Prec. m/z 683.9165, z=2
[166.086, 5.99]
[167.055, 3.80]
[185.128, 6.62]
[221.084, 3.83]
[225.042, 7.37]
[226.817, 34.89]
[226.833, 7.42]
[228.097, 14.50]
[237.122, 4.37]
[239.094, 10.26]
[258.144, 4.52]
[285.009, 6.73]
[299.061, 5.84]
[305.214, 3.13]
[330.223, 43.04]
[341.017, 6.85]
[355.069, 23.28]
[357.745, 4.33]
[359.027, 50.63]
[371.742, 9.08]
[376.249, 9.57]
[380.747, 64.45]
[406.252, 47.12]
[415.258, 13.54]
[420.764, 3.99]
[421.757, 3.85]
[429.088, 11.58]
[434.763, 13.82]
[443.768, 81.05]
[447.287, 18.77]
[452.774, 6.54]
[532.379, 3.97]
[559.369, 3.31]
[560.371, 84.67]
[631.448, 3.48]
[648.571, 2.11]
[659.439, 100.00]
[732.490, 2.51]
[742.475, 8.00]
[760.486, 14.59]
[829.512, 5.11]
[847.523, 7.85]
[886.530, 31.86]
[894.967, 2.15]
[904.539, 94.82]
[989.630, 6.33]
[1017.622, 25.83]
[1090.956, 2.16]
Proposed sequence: [+304.2071]-AALVTSGLLAF (confidence 0.99)
Share of listed intensity explained: 48% | Backbone bonds with an ion: 10 of 10 | Protein: Acyl-coenzyme A dehydrogenase (Bd2174, Q6ML47) | Position in protein: 75-85 | Precursor neutral mass: 1365.818 Da | Cleavage: one end was not made by the enzyme
Explained peaks:
166.086,y1 +F
237.122,y2 +A
376.249,b1 +[+304.2071]-A
447.287,b2 +A
560.371,b3 +L
659.439,b4 +V
760.486,b5 +T
847.523,b6 +S
904.539,b7 +G
1017.622,b8 +L
742.475,b5-H2O
829.512,b6-H2O
886.530,b7-H2O
532.379,a3
631.448,a4
732.490,a5
989.630,a8
185.128,int(AL)
258.144,int(SGL)
305.214,whole tag

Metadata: Enzyme: trypsin. Acquisition instrument: Orbitrap Fusion Lumos.